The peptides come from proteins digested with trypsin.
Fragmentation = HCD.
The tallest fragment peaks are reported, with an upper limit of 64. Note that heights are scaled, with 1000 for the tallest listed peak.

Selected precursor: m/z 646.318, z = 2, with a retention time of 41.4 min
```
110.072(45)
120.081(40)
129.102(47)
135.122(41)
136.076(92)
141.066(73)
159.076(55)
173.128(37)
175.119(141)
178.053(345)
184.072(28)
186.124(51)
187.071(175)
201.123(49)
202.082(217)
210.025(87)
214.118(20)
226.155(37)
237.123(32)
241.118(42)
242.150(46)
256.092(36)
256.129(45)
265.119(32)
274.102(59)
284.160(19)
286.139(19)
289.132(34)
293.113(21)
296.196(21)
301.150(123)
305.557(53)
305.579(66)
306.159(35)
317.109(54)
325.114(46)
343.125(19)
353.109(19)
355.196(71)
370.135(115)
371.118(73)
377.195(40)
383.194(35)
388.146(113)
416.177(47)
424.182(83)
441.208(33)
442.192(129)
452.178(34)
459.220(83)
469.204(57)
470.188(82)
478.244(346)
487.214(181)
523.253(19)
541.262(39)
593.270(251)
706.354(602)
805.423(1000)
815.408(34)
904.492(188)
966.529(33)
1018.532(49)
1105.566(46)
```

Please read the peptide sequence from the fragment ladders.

A neutral mass of 1290.621 Da follows from the precursor at m/z 646.318 with charge 2+.

For the y series, read from the C-terminus and start from water plus a proton (19.018):
y1 175.119: +156.101 = R
y2 306.159: +131.040 = M
y3 377.195: +71.036 = A
y4 478.244: +101.049 = T
y5 593.270: +115.026 = D
y6 706.354: +113.084 = L/I
y7 805.423: +99.069 = V
y8 904.492: +99.069 = V
y9 1018.532: +114.040 = N
y10 1105.566: +87.034 = S
Interval from the last y ion to the full peptide (MH+): 186.06 = a gap that may be W, or A + D, or E + G (this step gives no order)

Reading the b ions from the N-terminus, with a proton (1.007) as the start:
b ion 187.071: +186.064 = a gap that may be W, or A + D, or E + G (this step gives no order)
b ion 274.102: +87.031 = S
b ion 388.146: +114.044 = N
b ion 487.214: +99.068 = V

From these steps alone: [186.064]SNVVLDTAMR. Leu and Ile weigh the same, so both are written L.

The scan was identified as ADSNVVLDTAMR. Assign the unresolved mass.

AD weighs 186.064, for the gap of 186.064.
Calculated mass 1290.624 Da; observed 1290.621 Da.

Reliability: 0.99
Peaks accounted for:
805.42 y7
706.35 y6
478.24 y4
593.27 y5
202.08 SN internal
904.49 y8
487.21 b5
187.07 b2
175.12 y1
301.15 SNV internal
370.14 b4-H2O
388.15 b4
459.22 a5
470.19 b5-NH3
371.12 b4-NH3
274.10 b3
469.20 b5-H2O
159.08 a2
317.11 DSN internal
186.12 NV-CO internal
1018.53 y9
416.18 DSNV internal
1105.57 y10
377.20 y3
256.09 b3-H2O
306.16 y2
289.13 y2-NH3
184.07 SN-H2O internal
214.12 NV internal